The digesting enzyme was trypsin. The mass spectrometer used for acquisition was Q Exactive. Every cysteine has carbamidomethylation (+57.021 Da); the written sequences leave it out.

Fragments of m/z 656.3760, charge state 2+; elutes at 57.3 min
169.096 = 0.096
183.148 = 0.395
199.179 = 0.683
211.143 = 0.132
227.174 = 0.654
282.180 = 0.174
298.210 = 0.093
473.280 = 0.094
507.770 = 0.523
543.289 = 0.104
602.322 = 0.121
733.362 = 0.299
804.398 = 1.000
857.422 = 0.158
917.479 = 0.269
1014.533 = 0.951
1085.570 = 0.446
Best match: LIAPIAMEQGLR (0.99)
Elemental formula: C58H102N16O16S | Monoisotopic mass: 1310.7380 Da | Mass error: -0.5 ppm | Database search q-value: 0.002 | Precursor neutral mass: 1310.737 Da | Order taken from the database: Q9-R12
Assigned peaks: 169.096 int AP, 183.148 int PI-CO, 199.179 a2, 211.143 int PI, 227.174 b2, 282.180 int IAP, 298.210 b3, 473.280 y4, 507.770 y9++, 543.289 y10++, 602.322 y5, 733.362 y6, 804.398 y7, 917.479 y8, 1014.533 y9, 1085.570 y10